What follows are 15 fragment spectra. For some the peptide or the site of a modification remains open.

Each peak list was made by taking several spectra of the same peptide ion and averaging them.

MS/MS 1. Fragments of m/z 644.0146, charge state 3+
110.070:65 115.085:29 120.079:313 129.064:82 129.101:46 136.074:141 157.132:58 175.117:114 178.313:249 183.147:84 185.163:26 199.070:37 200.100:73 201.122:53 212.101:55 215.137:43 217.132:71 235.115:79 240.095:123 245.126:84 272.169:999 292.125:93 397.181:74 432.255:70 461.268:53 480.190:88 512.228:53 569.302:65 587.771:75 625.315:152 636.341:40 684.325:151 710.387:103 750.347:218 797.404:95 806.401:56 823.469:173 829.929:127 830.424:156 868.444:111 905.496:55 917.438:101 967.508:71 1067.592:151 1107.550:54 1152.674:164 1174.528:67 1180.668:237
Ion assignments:
272.17: y2+
120.08: imm F
1180.67: b11+
750.35: y6+
823.47: b8+
1152.67: a11+
830.42: b15++ iso1
1067.59: b10+
829.93: b15++
175.12: y1+
710.39: b7+
245.13: internal-PF
129.06: b2+
235.12: internal-PH
217.13: internal-PF-CO
110.07: imm H
1107.55: y9+
ID: AGSRPIQLPFIPHEDPR - 0.90
Mods: none

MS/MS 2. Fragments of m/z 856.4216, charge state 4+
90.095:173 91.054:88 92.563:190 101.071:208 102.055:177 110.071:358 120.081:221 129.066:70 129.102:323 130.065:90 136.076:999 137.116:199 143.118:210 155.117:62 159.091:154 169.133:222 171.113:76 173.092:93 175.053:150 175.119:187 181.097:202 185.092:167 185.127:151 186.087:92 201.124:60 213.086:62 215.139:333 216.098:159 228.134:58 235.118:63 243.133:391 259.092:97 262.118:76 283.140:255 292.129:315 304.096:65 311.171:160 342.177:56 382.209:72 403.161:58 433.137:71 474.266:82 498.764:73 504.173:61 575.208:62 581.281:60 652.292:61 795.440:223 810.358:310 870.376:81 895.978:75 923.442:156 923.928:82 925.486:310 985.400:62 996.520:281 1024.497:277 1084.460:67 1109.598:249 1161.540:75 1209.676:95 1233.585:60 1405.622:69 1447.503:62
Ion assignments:
110.07: imm H
925.49: y8+
996.52: y9+
283.14: internal-PGQ
1109.60: y10+
795.44: y15++
120.08: imm F
101.07: imm Q
175.12: y1+
102.06: imm E
175.05: b2+
474.27: y4+
895.98: y17++
498.76: y9++
382.21: internal-PGQV
433.14: b4+
304.10: b3+
575.21: b6+
504.17: b5+
ID: ACEEAAEGQVVSPVN(+0.98)FNSPGQVVIAGHKEAVER - 0.80; else ACEEAAEGQVVSPVNFN(+0.98)SPGQVVIAGHKEAVER - 0.10

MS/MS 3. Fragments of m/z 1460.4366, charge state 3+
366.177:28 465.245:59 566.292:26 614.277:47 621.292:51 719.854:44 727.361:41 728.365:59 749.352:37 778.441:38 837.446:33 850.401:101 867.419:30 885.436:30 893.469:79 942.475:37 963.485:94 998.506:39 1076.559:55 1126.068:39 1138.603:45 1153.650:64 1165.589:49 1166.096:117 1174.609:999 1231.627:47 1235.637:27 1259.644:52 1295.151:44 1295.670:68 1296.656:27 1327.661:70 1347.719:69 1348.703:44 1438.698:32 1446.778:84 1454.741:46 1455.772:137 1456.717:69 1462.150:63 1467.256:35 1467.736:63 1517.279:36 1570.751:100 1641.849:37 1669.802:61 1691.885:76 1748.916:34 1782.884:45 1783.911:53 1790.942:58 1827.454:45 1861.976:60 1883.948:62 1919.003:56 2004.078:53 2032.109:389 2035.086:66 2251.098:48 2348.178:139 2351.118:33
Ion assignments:
1174.61: y23++
2032.11: b21+
2348.18: y23+
1166.10: y23-NH3++
850.40: y8+
1570.75: y15+
963.49: y9+
1446.78: b14+
1691.89: b17+
1327.66: y13+
1347.72: b13+
1295.67: y26++ iso1
1467.74: y30++ iso1
1883.95: y18+
1669.80: y16+
1861.98: b19+
465.25: internal-PPGNV
728.37: y14++
1790.94: b18+
1919.00: b20+
1076.56: y10+
1783.91: y17+ iso1
2004.08: a21+
1259.64: y25++
621.29: y6+
1165.59: y23-H2O++
2251.10: y22+
614.28: b6+
1454.74: parent-NH3+++
1782.88: y17+
1348.70: b13+ iso1
719.85: y14-NH3++
1295.15: y26++
727.36: b7+
1126.07: y22++
998.51: b10+
749.35: y7+
1641.85: y33++
942.48: y18++
1467.26: y30++
837.45: b17-H2O++
1438.70: y14-NH3+
867.42: b9-H2O+
885.44: b9+
366.18: y7-H2O++
566.29: internal-PPGNVT
ID: ALDEGQISAIVHLVSSAVAGLPPGNVTLVDQGGHLLTQSNTSGR - 0.99
Mods: none

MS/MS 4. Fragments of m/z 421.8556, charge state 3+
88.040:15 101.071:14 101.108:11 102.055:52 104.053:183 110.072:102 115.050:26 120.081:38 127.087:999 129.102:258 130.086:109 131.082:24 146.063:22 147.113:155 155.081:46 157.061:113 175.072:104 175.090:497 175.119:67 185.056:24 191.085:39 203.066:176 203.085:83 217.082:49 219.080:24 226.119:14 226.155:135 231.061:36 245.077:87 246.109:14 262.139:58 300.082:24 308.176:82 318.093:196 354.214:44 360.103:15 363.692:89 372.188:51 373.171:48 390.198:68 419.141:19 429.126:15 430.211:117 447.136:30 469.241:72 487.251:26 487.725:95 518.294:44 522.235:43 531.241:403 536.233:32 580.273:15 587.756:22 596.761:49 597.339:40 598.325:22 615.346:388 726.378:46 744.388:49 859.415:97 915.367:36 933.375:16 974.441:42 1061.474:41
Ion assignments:
175.09: a2+
531.24: y9++
615.35: y5+
129.10: y1-H2O+
318.09: internal-SDD
104.05: imm M
203.07: internal-SD
147.11: y1+
226.16: internal-PK
430.21: y7++
130.09: y1-NH3+
175.07: internal-SD-CO
859.42: y7+
487.73: y8++
363.69: y6-H2O++
245.08: internal-DE
203.09: b2+
308.18: y5++
469.24: internal-PKQD
390.20: y3+
262.14: y2+
102.06: imm E
372.19: y3-H2O+
217.08: internal-DE-CO
596.76: y10++
744.39: y6+
373.17: y3-NH3+
726.38: y6-H2O+
518.29: y4+
354.21: internal-PKQ
522.24: y9-H2O++
974.44: y8+
1061.47: y9+
597.34: y5-H2O+
191.09: internal-MS-CO
231.06: internal-DD
447.14: internal-SDDE
185.06: internal-SD-H2O
219.08: internal-MS
300.08: internal-SDD-H2O
587.76: y10-H2O++
598.33: y5-NH3+
88.04: imm D
360.10: internal-DDE
101.07: imm Q
101.11: imm K
ID: AMSDDEPKQDK - 0.99
Mods: none

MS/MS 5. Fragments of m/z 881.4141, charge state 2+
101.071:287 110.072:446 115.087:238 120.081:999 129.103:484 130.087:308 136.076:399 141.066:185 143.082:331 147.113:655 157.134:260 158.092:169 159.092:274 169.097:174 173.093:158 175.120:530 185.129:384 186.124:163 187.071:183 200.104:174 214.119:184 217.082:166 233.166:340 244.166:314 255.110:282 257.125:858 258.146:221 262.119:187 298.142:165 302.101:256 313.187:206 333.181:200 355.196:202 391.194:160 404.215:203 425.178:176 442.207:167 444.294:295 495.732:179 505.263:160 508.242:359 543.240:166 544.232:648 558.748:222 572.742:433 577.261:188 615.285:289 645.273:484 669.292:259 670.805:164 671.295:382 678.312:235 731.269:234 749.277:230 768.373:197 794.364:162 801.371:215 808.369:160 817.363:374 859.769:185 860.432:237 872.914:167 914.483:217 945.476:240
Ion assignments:
120.08: imm F
257.13: b3+
147.11: y1+
129.10: y1-H2O+
143.08: b2+
130.09: y1-NH3+
115.09: a2+
258.15: y2-H2O+
801.37: y15-H2O++
313.19: internal-NVV
404.22: y4+
333.18: y3+
425.18: b5-NH3+
442.21: b5+
505.26: y5+
ID: AANANVVFFDGITAGEK + a potassium ion in place of a proton (+37.956 Da) (site open) - 0.90

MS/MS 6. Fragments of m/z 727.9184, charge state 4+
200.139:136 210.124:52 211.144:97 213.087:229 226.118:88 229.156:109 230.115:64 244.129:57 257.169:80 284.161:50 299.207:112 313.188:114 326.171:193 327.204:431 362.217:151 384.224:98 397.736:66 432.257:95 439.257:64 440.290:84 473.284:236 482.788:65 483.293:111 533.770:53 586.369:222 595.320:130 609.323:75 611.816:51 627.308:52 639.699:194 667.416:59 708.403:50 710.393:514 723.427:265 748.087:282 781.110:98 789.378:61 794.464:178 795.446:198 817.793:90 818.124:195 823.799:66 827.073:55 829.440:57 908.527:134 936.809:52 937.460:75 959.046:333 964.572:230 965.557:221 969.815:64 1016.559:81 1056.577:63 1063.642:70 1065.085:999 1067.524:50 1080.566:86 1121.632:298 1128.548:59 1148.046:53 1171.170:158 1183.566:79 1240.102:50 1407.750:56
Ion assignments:
1065.09: y19++
710.39: y19+++
327.20: b4+
959.05: y17++
1121.63: y20++
748.09: y20+++
723.43: y6+
473.28: y4+
964.57: y9+
213.09: internal-PD
586.37: y5+
639.70: y17+++
326.17: internal-LPD
794.46: y7+
1171.17: y21++
362.22: y6++
908.53: y16++
313.19: internal-ALQ
299.21: a4+
384.22: internal-AALQ
781.11: y21+++
211.14: internal-LP
440.29: b5+
1016.56: y18++
1063.64: y10+
823.80: y22+++
397.74: y7++
482.79: y9++
1056.58: y19-NH3++
667.42: b7+
ID: AIAALQVLPDTPWREALVGLAHIAVQR - 0.99
Mods: none

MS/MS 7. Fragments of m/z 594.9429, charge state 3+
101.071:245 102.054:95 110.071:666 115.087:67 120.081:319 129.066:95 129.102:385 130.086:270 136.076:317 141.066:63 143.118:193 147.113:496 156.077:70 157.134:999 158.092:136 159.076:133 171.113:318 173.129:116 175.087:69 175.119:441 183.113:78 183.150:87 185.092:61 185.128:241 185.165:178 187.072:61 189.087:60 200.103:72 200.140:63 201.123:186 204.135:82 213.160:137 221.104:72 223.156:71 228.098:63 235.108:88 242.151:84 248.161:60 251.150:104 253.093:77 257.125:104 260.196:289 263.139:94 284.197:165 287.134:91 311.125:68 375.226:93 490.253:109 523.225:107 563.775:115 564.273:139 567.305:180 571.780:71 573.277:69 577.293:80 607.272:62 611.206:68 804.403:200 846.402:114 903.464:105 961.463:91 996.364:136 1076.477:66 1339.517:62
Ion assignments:
157.13: a2+
110.07: imm H
147.11: y1+
129.10: y1-H2O+
260.20: y2+
130.09: y1-NH3+
185.13: b2+
490.25: y4+
257.13: internal-ANA
102.05: imm E
375.23: y3+
961.46: y9+
1076.48: y10+
607.27: y11++
ID: AIANAEHN(+0.98)DGADIDDLK - 0.98
Mods: deamidation on N8

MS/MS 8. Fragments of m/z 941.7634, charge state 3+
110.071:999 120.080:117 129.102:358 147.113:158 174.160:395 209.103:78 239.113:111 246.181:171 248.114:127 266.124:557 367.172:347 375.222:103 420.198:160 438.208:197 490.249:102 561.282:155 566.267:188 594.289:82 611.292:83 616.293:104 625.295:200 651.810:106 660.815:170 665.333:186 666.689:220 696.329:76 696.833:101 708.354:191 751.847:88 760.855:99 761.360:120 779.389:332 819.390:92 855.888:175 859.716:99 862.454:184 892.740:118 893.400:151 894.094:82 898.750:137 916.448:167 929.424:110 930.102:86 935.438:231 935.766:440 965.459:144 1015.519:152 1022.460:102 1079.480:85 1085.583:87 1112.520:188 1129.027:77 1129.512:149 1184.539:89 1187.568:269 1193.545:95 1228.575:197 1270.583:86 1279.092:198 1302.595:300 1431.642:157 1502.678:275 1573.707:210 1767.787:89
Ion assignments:
110.07: imm H
266.12: b3+
935.77: parent-H2O+++
129.10: y1-H2O+
367.17: b4+
779.39: y7+
1302.60: y12+
1502.68: y14+
1187.57: y11+
1573.71: y15+
438.21: b5+
708.35: y6+
566.27: b6+
1112.52: y10-H2O+
665.33: b7+
855.89: y16++
246.18: y2+
916.45: y8+
420.20: b5-H2O+
147.11: y1+
1431.64: y13+
561.28: y5+
1015.52: y9+
1129.51: y20++
248.11: b3-H2O+
120.08: imm F
239.11: internal-HT
929.42: y17++
651.81: y12++
375.22: y3+
1022.46: y18++
490.25: y4+
696.83: b13++
1193.55: y21++
1184.54: y21-H2O++
751.85: y14++
1270.58: y23-H2O++
594.29: y11++
209.10: internal-HA
ID: AGHTAQVN(+0.98)WFHAAEN(+0.98)GDVHAFADEVK - 0.99
Mods: deamidation on N8 and deamidation on N15

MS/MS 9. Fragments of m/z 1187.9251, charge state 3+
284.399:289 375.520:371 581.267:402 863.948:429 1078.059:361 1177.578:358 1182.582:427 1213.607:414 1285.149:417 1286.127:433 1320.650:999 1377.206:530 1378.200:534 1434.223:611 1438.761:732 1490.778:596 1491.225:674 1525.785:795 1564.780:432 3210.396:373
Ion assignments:
1320.65: y25++
1525.79: y15+
1438.76: y14+
1491.23: y28++
1377.21: y26++
1564.78: y29++
1285.15: y24++
1213.61: y12+
581.27: b5+
1177.58: y22++
ID: AFSQFLN(+0.98)LANTAEQYHSISPKGEAASNPEVIAR - 0.90
Mods: deamidation on N7

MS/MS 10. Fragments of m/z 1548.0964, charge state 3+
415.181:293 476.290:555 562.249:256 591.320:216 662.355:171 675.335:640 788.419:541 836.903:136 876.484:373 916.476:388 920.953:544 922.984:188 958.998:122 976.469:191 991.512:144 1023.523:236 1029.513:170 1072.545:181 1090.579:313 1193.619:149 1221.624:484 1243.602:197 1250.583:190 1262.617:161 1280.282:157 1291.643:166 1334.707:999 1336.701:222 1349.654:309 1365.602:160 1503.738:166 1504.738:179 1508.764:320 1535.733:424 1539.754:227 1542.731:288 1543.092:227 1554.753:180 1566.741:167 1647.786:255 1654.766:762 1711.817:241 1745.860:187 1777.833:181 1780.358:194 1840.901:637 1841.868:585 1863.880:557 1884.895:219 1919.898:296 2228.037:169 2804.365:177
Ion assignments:
1334.71: b12+
1654.77: y30++
675.34: b6+
1840.90: y17+
1863.88: y34++
476.29: y4+
920.95: y17++
788.42: b7+
1221.62: b11+
1535.73: y14+
916.48: b8+
876.48: y8+
1090.58: y10+
1349.65: y13+
415.18: b4+
562.25: b5+
591.32: y5+
976.47: y18-NH3++
922.98: b16++
1072.55: b19++
662.36: y6+
2228.04: y20+
1262.62: y12+
1193.62: a11+
991.51: y9+
836.90: y15++
ID: ADEVFLLQPAHIPWQVAEVAEAC(+57.02)VQPAHWSGDVDTLADMVVK - 0.99
Mods: carbamidomethylation on C23

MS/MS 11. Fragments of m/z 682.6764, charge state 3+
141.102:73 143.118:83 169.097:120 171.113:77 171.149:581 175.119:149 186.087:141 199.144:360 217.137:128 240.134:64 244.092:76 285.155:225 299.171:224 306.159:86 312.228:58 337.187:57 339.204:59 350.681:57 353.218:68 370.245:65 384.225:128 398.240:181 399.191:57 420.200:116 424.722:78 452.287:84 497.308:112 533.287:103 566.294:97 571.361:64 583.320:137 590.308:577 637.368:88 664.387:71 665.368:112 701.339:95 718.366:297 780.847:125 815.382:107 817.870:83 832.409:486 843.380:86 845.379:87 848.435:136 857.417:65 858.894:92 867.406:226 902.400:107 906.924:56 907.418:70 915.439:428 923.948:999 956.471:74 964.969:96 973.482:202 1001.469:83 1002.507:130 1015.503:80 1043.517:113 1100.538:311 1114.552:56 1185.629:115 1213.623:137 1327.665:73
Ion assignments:
867.41: b8-NH3+
848.44: y8+
424.72: y8++
244.09: b3+
ID: AN(+0.98)GLNHYLADKPTVMAAMK - 0.50; else ANGLN(+0.98)HYLADKPTVMAAMK - 0.10; else another sequence or form - 0.40

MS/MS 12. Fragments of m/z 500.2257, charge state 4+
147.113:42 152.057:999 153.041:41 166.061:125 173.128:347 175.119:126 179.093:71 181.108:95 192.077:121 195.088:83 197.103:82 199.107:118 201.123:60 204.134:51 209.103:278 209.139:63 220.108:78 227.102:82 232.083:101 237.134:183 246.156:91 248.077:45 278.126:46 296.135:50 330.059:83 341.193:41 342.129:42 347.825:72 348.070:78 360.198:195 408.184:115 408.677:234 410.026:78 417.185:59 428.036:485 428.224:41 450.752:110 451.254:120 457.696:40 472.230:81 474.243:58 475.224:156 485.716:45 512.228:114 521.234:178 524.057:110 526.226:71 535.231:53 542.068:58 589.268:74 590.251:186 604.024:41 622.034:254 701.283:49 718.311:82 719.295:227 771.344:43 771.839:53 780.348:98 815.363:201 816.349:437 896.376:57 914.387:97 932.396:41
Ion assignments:
816.35: y7+
209.10: b2+
408.68: y7++
719.30: y6+
360.20: y3+
590.25: y5+
475.22: y4+
175.12: y1+
914.39: b9-H2O+
181.11: a2+
246.16: y2+
526.23: b10-H2O++
535.23: b10++
296.14: b3+
701.28: y6-H2O+
278.13: b3-H2O+
342.13: internal-PED
932.40: b9+
457.70: b9-H2O++
ID: AHSHSHTSSHLPEDN(+0.98)NAR - 0.95
Mods: deamidation on N15

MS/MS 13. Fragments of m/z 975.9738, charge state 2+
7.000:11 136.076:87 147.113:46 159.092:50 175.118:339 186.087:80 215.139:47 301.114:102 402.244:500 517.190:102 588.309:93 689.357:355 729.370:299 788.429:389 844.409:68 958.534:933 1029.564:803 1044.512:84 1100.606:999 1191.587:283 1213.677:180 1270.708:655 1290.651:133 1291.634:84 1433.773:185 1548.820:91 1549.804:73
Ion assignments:
1100.61: y11+
958.53: y9+
1029.56: y10+
1270.71: y13+
402.24: y3+
788.43: y7+
689.36: y6+
175.12: y1+
1433.77: y14+
1213.68: y12+
588.31: y5+
1548.82: y15+
136.08: imm Y
1549.80: y15+ iso1
ID: AN(+0.98)DTDYGLAAGIVTADLNR - 0.99
Mods: deamidation on N2

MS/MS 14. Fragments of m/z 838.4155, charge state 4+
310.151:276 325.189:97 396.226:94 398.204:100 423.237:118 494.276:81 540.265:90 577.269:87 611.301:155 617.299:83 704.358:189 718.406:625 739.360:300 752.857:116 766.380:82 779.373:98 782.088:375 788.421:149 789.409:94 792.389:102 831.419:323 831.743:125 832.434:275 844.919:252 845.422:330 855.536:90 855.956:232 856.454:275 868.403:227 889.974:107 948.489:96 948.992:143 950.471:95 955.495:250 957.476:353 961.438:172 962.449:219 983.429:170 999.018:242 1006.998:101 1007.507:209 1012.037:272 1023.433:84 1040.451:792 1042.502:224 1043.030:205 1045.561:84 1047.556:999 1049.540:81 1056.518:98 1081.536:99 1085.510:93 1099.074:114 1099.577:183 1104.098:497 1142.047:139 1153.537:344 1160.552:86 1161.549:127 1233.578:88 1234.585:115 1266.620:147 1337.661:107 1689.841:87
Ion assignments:
1040.45: y10+
1153.54: y11+
845.42: b15++
831.42: y16++
739.36: y7+
868.40: y8+
1007.51: b18++
1043.03: b19++
983.43: y9+
611.30: y5+
1266.62: y12+
1337.66: y13+
792.39: y29++++
325.19: internal-PQV
396.23: internal-PQVA
540.27: y4+
577.27: y11++
1023.43: y10-NH3+
ID: AIFN(+0.98)DEEKFSVHSALPQVALLGDEGAANHNR - 0.90
Mods: deamidation on N4

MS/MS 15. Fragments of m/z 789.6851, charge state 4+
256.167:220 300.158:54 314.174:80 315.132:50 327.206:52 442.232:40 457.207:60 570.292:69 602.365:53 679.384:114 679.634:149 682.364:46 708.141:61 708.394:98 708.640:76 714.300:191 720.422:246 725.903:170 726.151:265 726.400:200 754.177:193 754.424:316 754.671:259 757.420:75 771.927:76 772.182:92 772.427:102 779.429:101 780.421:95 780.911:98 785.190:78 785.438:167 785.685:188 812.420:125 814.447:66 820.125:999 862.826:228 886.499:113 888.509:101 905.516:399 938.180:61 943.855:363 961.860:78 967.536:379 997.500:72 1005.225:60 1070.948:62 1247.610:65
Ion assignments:
820.13: y23+++
905.52: y26+++
967.54: y28+++
943.86: y27+++
754.42: y29++++ iso1
726.15: y28++++ iso1
754.67: y29++++ iso2
720.42: y20+++
862.83: y24+++
256.17: b3+
726.40: y28++++ iso2
754.18: y29++++
785.69: parent-NH3++++ iso1
725.90: y28++++
785.44: parent-NH3++++
886.50: y25+++
772.43: y30++++ iso2
888.51: y17++
772.18: y30++++ iso1
785.19: parent-H2O++++
771.93: y30++++
997.50: b11+
570.29: b7+
1005.23: y29+++
300.16: internal-IAD
602.37: y6+
327.21: b4+
315.13: internal-ADGA
682.36: b14-NH3++
442.23: b5+
ID: AAIADGAKPSDLNRPGHVFPLRAQAGGVLTR - 0.90
Mods: none

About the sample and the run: Derived from Escherichia coli. Precursors were fragmented using HCD.